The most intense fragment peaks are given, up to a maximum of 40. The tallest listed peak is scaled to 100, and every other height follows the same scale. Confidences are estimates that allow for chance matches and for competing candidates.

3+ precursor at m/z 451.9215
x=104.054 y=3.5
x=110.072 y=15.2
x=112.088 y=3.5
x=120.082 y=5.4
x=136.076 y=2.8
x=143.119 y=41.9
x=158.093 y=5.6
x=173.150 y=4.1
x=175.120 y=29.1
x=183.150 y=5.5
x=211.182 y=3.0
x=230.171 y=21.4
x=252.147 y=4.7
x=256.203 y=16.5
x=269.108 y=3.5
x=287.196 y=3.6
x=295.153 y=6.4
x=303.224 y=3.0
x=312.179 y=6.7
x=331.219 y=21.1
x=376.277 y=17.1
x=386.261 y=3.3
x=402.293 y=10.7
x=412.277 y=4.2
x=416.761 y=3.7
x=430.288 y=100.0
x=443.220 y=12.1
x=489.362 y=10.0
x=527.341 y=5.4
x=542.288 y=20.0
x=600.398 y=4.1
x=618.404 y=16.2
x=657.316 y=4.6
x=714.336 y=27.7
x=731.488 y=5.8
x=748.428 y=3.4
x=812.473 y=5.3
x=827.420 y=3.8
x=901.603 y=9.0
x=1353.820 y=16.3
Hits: {"[TMT6plex]-TVPIGDVMHR": "99%"}
Theoretical neutral mass: 1352.7437 Da
Intensity explained: 64%
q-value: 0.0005
Observed mass: 1352.743 Da
Residues whose order the peaks leave open: none
Annotated peaks:
imm M: 104.054
imm H: 110.072
imm R-17: 112.088
y1-17: 158.093
y1: 175.120
tag ion: 230.171
MH internal: 269.108
y2-17: 295.153
a1: 303.224
y2: 312.179
b1: 331.219
a2: 402.293
b2-18: 412.277
b2: 430.288
y3: 443.220
b3: 527.341
y4: 542.288
y5: 657.316
y6: 714.336
b6: 812.473
y7: 827.420

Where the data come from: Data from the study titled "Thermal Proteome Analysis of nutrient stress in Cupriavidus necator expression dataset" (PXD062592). The sample is from Cupriavidus necator H16. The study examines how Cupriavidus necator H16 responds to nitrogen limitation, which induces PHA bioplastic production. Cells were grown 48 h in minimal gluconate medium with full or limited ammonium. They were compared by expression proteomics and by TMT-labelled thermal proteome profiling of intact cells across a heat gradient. Sample details: strain: H16; material: cells. The enzyme used for digestion was trypsin. MS/MS acquired on Q Exactive. Multiply charged fragments may be listed at their singly charged m/z, since the data were charge-deconvoluted.